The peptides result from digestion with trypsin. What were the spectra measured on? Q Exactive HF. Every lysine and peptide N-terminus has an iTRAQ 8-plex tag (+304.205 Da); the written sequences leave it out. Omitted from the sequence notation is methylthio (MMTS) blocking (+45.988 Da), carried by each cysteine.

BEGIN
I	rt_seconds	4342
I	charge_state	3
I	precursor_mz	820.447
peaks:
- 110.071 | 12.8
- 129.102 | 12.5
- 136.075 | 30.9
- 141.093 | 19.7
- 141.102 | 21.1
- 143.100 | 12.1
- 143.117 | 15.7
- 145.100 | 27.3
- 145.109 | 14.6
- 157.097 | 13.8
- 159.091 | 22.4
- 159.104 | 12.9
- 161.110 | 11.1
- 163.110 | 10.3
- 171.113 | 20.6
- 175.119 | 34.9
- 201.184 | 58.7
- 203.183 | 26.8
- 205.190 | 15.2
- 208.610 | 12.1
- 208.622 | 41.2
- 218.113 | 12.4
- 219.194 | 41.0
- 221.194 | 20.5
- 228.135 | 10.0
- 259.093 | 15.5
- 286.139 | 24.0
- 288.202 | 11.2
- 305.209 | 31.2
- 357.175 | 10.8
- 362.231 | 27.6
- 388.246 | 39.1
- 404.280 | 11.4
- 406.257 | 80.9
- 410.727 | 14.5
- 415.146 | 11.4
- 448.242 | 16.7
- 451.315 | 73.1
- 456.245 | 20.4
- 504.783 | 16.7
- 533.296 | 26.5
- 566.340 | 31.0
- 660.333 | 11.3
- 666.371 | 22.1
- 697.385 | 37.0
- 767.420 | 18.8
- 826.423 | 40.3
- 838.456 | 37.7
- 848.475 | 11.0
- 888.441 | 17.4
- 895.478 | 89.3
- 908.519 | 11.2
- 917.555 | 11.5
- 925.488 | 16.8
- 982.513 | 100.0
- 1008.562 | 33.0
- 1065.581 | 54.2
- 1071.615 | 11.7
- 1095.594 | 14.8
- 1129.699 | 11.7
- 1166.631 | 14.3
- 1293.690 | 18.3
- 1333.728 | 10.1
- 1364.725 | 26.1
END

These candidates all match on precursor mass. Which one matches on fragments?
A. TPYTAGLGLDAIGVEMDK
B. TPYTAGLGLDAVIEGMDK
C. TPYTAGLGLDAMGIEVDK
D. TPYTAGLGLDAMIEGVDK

Option A.

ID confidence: 0.99
Fragment ions:
y1 +K	451.315
y2 +D	566.340
y3 +M	697.385
y4 +E	826.423
y5 +V	925.488
y6 +G	982.513
y7 +I	1095.594
y8 +A	1166.631
b1 +T	406.257
b3 +PY	666.371
b4 +T	767.420
b5 +A	838.456
b6 +G	895.478
b7 +L	1008.562
b8 +G	1065.581
b10 +LD	1293.690
b11 +A	1364.725
int GV-CO	129.102
int GL-CO	143.117
int GV	157.097
int GL	171.113
int GLD	286.139
int GLDA	357.175
immonium Y	136.075
whole tag	305.209